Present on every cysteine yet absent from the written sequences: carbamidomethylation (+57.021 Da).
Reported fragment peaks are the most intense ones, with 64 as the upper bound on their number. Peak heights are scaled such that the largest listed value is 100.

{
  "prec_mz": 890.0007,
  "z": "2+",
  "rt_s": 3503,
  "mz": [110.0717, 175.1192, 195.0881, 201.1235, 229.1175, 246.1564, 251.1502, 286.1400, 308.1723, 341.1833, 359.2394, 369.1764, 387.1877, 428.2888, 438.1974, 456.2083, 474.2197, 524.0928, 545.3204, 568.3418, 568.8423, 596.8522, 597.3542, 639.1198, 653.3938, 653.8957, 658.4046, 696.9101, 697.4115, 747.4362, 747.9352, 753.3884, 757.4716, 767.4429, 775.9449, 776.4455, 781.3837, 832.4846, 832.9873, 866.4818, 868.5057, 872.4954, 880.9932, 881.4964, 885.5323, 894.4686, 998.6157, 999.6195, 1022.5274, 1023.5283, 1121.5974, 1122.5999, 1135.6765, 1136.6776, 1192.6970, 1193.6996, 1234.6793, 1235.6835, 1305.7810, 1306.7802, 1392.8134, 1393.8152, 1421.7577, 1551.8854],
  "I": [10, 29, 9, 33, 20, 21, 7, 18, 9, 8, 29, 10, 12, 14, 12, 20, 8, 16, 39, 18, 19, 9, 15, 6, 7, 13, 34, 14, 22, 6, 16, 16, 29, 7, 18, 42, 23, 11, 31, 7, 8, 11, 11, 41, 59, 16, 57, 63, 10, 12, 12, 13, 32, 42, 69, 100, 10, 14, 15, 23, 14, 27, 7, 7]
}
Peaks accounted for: y1 +R at 175.1192; y2 +A at 246.1564; y3 +L at 359.2394; y4 +W at 545.3204; y5 +L at 658.4046; y6 +V at 757.4716; y7 +Q at 885.5323; y8 +L at 998.6157; y9 +H at 1135.6765; y9^2+ at 568.3418; y10 +G at 1192.6970; y10^2+ at 596.8522; y11 +L at 1305.7810; y11^2+ at 653.3938; y12 +S at 1392.8134; y12^2+ at 696.9101; y13^2+ +T at 747.4362; y14^2+ +G at 775.9449; y15^2+ +L at 832.4846; b2 +DL at 229.1175; b3 +G at 286.1400; b4 +T at 387.1877; b5 +S at 474.2197; b8 +LGH at 781.3837; b9 +L at 894.4686; b10 +Q at 1022.5274; b11 +V at 1121.5974; b12 +L at 1234.6793; y7-17 at 868.5057; b4-18 at 369.1764; b5-18 at 456.2083; a2 at 201.1235; a8 at 753.3884; parent-18^2+ at 880.9932; internal-GH at 195.0881; internal-HL at 251.1502; internal-LGH at 308.1723; immonium H at 110.0717; y9^2+ iso1 at 568.8423; y12^2+ iso1 at 697.4115; y8 iso1 at 999.6195; b10 iso1 at 1023.5283; b11 iso1 at 1122.5999; y9 iso1 at 1136.6776; y10 iso1 at 1193.6996; b12 iso1 at 1235.6835; y11 iso1 at 1306.7802
Possible sequences:
- DLGTSLGHLQVLWLAR 0.99
Molecular formula: C81H131N23O22 | Precursor mass error: +1.7 ppm | Protein's organism: Homo sapiens | Observed mass: 1777.987 Da

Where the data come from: Sample: Homo sapiens. The protease used was trypsin. Fragmented by HCD.